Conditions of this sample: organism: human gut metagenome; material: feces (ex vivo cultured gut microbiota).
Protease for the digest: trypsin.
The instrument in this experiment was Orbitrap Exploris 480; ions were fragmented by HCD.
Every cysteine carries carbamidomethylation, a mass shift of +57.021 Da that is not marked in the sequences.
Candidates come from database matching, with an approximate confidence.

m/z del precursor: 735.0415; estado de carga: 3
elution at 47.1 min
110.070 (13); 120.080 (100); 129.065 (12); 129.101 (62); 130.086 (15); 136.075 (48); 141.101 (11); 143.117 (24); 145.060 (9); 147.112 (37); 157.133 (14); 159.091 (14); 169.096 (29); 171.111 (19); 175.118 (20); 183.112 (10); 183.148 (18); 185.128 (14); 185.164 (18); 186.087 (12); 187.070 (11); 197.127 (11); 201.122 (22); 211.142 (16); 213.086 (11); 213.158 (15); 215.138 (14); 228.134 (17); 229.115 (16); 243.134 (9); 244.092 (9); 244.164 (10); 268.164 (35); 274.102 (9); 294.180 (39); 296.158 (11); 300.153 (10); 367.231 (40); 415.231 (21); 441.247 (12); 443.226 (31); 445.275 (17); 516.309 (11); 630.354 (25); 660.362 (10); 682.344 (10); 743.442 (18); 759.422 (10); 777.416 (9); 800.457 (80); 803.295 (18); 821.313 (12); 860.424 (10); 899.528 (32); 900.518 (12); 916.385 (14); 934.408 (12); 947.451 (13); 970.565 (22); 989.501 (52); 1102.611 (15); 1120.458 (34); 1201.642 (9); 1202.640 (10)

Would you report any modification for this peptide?
None to report.

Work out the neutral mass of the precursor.
Neutral mass: 2202.103 Da; formula: (m/z − 1.00728) × 3.

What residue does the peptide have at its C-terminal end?
Lysine, K.

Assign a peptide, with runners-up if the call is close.
SGETEDTTLADIAVAVNAGQIK - confident

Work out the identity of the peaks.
[(129.101, "y1-H2O"), (130.086, "y1-NH3"), (145.060, "b2"), (147.112, "y1"), (274.102, "b3"), (300.153, "int(LAD)"), (445.275, "y4"), (516.309, "y5"), (630.354, "y6"), (800.457, "y8"), (803.295, "b8-H2O"), (821.313, "b8"), (899.528, "y9"), (916.385, "b9-H2O"), (970.565, "y10"), (1120.458, "b11")]

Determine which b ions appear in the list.
b2, b3, b8 and b11.

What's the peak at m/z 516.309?
You are looking at y5 at m/z 516.309, which corresponds to the last 5 residues (AGQIK), charge 1+.

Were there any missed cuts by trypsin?
Missed sites: 0.

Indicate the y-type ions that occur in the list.
y1, y4, y5, y6, y8, y9 and y10.